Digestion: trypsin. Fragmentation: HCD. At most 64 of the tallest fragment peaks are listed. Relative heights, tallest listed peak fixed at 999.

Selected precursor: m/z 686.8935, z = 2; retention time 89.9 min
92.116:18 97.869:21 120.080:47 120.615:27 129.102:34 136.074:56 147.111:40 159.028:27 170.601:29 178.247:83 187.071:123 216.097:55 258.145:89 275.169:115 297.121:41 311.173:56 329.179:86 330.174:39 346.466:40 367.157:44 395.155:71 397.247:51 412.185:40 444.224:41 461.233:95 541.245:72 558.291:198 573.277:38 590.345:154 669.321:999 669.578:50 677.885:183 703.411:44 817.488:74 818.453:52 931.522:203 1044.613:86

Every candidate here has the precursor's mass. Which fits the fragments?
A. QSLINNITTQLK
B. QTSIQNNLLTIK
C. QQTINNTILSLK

A: QSLINNITTQLK.

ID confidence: 0.98
Interpreted peaks: 147.111 = y1 | 590.345 = y5 | 817.488 = y7 | 931.522 = y8 | 1044.613 = y9 | 216.097 = b2 | 329.179 = b3 | 129.102 = y1-H2O | 311.173 = b3-H2O | 677.885 = parent-H2O^2